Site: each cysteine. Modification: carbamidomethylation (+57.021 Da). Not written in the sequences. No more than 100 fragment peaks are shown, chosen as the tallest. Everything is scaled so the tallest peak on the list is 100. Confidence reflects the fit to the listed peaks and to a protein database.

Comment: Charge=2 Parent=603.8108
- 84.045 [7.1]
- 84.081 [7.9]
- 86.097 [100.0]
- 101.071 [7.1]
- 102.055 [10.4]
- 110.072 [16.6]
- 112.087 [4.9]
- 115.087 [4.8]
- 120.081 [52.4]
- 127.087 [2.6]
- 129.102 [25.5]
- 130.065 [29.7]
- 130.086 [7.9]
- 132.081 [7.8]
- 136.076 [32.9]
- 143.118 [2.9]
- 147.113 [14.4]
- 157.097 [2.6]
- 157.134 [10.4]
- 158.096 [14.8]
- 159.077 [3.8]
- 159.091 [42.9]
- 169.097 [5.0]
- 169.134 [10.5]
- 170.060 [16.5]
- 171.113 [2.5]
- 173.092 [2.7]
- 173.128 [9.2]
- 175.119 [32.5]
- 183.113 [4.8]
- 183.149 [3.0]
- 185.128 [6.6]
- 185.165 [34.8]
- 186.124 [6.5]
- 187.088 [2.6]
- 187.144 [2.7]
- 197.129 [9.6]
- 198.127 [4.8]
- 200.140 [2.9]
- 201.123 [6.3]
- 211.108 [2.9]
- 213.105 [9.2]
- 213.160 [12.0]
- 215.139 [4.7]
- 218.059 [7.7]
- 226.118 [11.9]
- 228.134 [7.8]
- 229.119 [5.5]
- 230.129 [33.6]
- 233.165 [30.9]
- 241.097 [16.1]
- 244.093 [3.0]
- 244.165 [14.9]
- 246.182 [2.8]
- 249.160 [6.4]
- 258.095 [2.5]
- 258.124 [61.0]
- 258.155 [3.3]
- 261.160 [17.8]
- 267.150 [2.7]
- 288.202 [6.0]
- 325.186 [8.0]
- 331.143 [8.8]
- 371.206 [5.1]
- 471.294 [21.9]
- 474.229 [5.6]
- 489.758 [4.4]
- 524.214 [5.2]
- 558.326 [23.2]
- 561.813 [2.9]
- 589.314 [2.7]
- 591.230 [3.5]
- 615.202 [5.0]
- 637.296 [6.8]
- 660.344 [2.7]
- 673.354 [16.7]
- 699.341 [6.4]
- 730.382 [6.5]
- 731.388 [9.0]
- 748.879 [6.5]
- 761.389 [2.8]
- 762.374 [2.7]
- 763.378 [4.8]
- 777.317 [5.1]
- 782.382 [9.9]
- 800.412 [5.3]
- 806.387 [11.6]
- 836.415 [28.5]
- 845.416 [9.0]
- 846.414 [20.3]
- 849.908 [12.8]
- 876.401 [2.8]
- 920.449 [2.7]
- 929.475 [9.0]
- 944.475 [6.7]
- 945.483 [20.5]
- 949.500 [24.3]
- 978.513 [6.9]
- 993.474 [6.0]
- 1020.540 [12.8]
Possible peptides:
1) WAIYDSPQVK, 99%
Chemical formula: C57H83N13O16
Intensity explained: 41%
Bonds covered: 8 of 9
Source protein: GH16 domain-containing protein (FRAAL6120, Q0RCT0)
Peak identities:
86.097 imm(L/I)
258.124 b(2)+
159.091 imm(W)
230.129 a(2)+
136.076 imm(Y)
836.415 y(7)+
129.102 y(1)-H2O+
949.500 y(8)+
558.326 y(5)+
471.294 y(4)+
673.354 y(6)+
147.113 y(1)+
1020.540 y(9)+
325.186 internal PQV
130.086 y(1)-NH3+
84.081 imm(K-NH3)
84.045 imm(Q-NH3)
101.071 imm(Q)
371.206 b(3)+
246.182 y(2)+

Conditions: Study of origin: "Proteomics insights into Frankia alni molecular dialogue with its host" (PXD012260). The biological source of the sample is Frankia alni ACN14a. Sample conditions: strain: ACN14a. Enzymatic digestion was performed using trypsin. Acquisition was done on Q Exactive.